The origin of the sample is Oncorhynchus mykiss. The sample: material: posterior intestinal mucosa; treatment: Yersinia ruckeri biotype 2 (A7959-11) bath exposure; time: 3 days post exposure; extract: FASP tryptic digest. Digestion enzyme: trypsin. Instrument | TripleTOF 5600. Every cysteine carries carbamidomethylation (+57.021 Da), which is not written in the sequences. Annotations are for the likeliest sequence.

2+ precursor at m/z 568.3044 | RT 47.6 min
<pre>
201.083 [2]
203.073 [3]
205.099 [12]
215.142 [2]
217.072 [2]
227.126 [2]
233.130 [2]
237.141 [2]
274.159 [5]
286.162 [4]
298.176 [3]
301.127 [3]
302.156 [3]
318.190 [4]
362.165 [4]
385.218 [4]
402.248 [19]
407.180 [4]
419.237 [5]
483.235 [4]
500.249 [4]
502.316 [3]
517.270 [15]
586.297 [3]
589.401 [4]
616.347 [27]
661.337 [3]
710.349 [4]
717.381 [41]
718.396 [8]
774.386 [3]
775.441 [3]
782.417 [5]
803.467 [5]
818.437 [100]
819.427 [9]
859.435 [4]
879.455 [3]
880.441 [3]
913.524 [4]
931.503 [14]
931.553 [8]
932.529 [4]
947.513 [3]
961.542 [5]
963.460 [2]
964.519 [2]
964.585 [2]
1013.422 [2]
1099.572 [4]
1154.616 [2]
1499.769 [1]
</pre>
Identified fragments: 402.248 = y(3), 517.270 = y(4), 616.347 = y(5), 717.381 = y(6), 818.437 = y(7), 931.503 = y(8), 205.099 = b(2), 419.237 = b(4), 385.218 = y(3)-17, 500.249 = y(4)-17, 913.524 = y(8)-18, 215.142 = internal IT
Top candidate: GFITTVDVQR
Certainty: high
Elemental formula: C50H82N14O16
Precursor mass error: -8.0 ppm
Cleavages seen: 6 of 9